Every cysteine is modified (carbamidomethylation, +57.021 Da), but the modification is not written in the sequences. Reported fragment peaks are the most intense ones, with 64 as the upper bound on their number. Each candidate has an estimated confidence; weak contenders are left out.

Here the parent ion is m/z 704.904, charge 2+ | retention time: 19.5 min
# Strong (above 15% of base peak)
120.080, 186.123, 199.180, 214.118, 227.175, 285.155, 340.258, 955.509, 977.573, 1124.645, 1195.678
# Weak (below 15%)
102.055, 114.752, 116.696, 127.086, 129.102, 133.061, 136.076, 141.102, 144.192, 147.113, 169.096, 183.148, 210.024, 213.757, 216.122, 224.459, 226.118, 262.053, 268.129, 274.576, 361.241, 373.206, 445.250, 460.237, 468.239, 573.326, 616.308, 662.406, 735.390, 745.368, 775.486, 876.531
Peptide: NVAFTTLSTILTK - confident, 99%
Modified residues: none
Intensity explained: 69%
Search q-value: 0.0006
Protein: DOCK family protein (zizC, Q554I8)
Location: 1455-1467
Taxon: Dictyostelium discoideum
Precursor neutral mass: 1407.793 Da
Residues whose order the peaks leave open: N1-V2, S8-I10, L11-T12
Assignments: y1 (147.113), y3 (361.241), y6 (662.406), y7 (775.486), y8 (876.531), y9 (977.573), y10 (1124.645), y11 (1195.678), b2 (214.118), b3 (285.155), y1-H2O (129.102), b3-NH3 (268.129), b6-H2O (616.308), a2 (186.123), int(IL-CO) (199.180), int(IL) (227.175), Imm-F (120.080)

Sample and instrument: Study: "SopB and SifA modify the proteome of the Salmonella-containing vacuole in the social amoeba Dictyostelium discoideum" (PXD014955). Species listed for the study: Dictyostelium discoideum and Salmonella enterica subsp. enterica serovar Typhimurium str. 14028S. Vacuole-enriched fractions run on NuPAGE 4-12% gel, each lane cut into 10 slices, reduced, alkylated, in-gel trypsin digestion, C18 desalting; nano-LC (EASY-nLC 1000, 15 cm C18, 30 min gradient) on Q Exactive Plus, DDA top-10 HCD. Sample conditions: fraction: gel slice 1. The proteins had been digested by trypsin. Spectra were acquired by HCD fragmentation.